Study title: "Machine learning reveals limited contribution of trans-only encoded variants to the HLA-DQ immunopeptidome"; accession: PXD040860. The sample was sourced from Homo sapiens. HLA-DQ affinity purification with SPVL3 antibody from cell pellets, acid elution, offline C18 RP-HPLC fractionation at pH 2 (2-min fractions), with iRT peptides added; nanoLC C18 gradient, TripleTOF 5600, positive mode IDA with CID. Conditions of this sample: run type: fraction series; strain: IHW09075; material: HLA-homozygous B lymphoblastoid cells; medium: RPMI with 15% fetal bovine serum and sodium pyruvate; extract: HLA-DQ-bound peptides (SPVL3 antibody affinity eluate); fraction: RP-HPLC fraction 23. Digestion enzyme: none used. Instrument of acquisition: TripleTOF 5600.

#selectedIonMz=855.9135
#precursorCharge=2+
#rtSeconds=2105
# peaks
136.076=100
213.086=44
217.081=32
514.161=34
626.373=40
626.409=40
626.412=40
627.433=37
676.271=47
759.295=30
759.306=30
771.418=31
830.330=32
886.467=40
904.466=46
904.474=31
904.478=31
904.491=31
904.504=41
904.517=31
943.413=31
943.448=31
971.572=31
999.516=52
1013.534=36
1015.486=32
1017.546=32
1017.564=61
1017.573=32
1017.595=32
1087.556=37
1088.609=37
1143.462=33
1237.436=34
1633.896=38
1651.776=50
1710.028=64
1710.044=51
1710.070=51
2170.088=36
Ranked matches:
- DVFDKLSVIAEDSESG, probability 0.60
- none of these, probability 0.40
Observed mass: 1709.812 Da
Fragment assignments: 1017.564 b9 | 999.516 b9-H2O | 886.467 b8-H2O | 1088.609 b10 | 904.478 b8